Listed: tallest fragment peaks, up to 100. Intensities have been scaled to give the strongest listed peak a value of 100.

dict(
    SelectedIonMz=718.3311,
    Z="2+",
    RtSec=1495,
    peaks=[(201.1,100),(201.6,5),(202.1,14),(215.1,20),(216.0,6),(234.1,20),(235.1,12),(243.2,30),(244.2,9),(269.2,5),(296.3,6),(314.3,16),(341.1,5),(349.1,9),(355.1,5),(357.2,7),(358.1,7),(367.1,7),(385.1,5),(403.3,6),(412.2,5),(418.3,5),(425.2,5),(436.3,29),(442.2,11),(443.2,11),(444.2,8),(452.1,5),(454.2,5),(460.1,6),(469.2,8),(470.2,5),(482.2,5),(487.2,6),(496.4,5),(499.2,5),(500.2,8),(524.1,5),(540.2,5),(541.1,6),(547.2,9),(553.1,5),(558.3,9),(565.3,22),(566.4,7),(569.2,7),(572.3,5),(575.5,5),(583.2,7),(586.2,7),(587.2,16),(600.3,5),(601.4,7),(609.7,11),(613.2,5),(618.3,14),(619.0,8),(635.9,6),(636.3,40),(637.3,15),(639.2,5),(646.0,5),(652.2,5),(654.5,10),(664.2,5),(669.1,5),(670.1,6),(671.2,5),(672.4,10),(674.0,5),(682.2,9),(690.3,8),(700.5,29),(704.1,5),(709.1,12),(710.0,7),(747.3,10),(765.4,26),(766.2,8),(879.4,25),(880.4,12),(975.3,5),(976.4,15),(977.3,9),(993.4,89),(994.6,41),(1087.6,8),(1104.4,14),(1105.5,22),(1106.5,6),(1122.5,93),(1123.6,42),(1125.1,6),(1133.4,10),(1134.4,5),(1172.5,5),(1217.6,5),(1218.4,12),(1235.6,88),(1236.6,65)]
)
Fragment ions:
  234.1 y_2 +SK
  349.1 y_3 +D
  436.3 y_4 +S
  565.3 y_5 +E
  636.3 y_6 +A
  765.4 y_7 +E
  879.4 y_8 +N
  993.4 y_9 +N
  1122.5 y_10 +E
  1235.6 y_11 +I
  201.1 b_2 +TV
  314.3 b_3 +I
  443.2 b_4 +E
  1087.6 b_10
  418.3 y_4-H2O
  547.2 y_5-H2O
  976.4 y_9-NH3
  1104.4 y_10-H2O
  1105.5 y_10-NH3
  1217.6 y_11-H2O
  296.3 b_3-H2O
  425.2 b_4-H2O
  540.2 b_5-NH3
  618.3 y_6-H2O or y_11(2+)
  566.4 y_5 13C
  637.3 y_6 13C
  766.2 y_7 13C
  880.4 y_8 13C
  977.3 y_9-NH3 13C
  994.6 y_9 13C
  1106.5 y_10-NH3 13C
  1123.6 y_10 13C
  1236.6 y_11 13C
Best candidate: TVIENNEAESDSK [99%]
Monoisotopic mass: 1434.6474 Da; Error: +0.1 ppm; Share of listed intensity explained: 63%; Backbone bonds with an ion: 10 of 12; Protein: Protein NUCLEOLAR COMPLEX ASSOCIATED 4 (NOC4, F4IMH3); Position in protein: 198-210; Order taken from the database: T1-V2, S12-K13

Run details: The sample was sourced from Arabidopsis thaliana. Sample conditions: genotype: DCS6 overexpression (YFP tag); treatment: immunoprecipitation bait DCS6 (YFP tag). The peptides come from proteins digested with trypsin. Instrument = Orbitrap Fusion; fragmentation = HCD. MS2 resolution: low (0.5 m/z tolerance).